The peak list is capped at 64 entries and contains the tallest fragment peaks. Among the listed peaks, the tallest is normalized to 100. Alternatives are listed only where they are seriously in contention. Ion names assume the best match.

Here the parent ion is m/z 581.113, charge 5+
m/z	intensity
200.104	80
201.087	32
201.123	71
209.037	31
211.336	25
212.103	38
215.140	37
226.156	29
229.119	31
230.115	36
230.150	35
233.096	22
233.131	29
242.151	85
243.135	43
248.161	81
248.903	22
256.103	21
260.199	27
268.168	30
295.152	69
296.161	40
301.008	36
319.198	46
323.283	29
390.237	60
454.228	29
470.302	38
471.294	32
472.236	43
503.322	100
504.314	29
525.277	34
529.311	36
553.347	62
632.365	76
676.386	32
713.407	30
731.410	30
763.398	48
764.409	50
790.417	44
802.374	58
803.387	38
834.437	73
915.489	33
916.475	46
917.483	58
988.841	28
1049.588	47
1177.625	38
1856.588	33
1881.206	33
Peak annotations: 248.16 [y(2) +TK], 319.20 [y(3) +A], 390.24 [y(4) +A], 503.32 [y(5) +L], 632.37 [y(6) +E], 763.40 [y(7) +M], 834.44 [y(8) +A], 1177.63 [y(11) +ETL], 230.12 [b(3) +AAS], 472.24 [b(5) +LE], 230.15 [y(2)-18], 212.10 [b(3)-18], 454.23 [b(5)-18], 525.28 [b(6)-18], 242.15 [internal LAG]
Matches: {"AASLEAQLAGLQGISGEKETLAMELAATK": 0.90}
Modified residues: none
Calculated mass: 2900.5165 Da
Protein match: Putative Outer membrane protein, OmpA/MotB family (NITMOv2_0198, A0A0K2G6R5)
Taxon: Nitrospira moscoviensis
Neutral mass: 2900.529 Da

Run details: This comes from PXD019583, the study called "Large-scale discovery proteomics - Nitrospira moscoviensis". Sample origin: Nitrospira moscoviensis. Conditions of this sample: strain: M-1; genome: NZ_CP011801.1; material: cells; medium: NOB mineral salts medium with nitrite; setting: membrane bioreactor, steady state; extract: membrane protein fraction (DDM solubilised). Enzyme used for proteolysis: trypsin. MS instrument: Q Exactive.